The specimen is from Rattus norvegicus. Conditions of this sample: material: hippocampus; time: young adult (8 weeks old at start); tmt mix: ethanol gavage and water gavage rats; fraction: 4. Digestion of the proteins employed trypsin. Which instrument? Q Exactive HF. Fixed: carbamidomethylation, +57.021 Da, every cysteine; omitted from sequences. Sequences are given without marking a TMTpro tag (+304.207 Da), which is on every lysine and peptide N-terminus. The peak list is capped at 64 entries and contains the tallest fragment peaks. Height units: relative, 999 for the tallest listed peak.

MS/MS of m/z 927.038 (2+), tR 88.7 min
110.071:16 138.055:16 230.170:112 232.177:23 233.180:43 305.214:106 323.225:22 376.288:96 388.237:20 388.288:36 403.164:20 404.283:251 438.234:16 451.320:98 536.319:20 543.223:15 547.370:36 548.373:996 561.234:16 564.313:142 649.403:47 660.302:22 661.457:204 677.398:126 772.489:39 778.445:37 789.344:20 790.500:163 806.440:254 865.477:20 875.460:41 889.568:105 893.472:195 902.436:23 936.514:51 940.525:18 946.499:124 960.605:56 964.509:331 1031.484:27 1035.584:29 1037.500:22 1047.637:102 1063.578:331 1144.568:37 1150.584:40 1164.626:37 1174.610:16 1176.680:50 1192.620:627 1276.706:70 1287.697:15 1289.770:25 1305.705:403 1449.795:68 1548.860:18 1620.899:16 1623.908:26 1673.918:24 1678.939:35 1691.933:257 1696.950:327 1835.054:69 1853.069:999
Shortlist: {"VCLESAVELPK": "99%"}
Share of listed intensity explained: 81%; Taxon: Rattus norvegicus; Observed mass: 1852.061 Da
Peak identities:
110.071 16 ?
138.055 16 ?
230.170 112 ?
232.177 23 ?
233.180 43 ?
305.214 106 cleaved tag
323.225 22 ?
376.288 96 a1+
388.237 20 ?
388.288 36 ?
403.164 20 CLE internal
404.283 251 b1+
438.234 16 ?
451.320 98 y1+
536.319 20 a2+
543.223 15 ?
547.370 36 ?
548.373 996 y2+
561.234 16 ?
564.313 142 b2+
649.403 47 a3+
660.302 22 ?
661.457 204 y3+
677.398 126 b3+
772.489 39 y4-H2O+
778.445 37 a4+
789.344 20 ?
790.500 163 y4+
806.440 254 b4+
865.477 20 a5+
875.460 41 b5-H2O+
889.568 105 y5+
893.472 195 b5+
902.436 23 ?
936.514 51 a6+
940.525 18 ?
946.499 124 b6-H2O+
960.605 56 y6+
964.509 331 b6+
1031.484 27 ?
1035.584 29 a7+
1037.500 22 ?
1047.637 102 y7+
1063.578 331 b7+
1144.568 37 ?
1150.584 40 ?
1164.626 37 a8+
1174.610 16 b8-H2O+
1176.680 50 y8+
1192.620 627 b8+
1276.706 70 ?
1287.697 15 b9-H2O+
1289.770 25 y9+
1305.705 403 b9+
1449.795 68 y10+
1548.860 18 ?
1620.899 16 ?
1623.908 26 ?
1673.918 24 ?
1678.939 35 ?
1691.933 257 ?
1696.950 327 ?
1835.054 69 ?
1853.069 999 prec+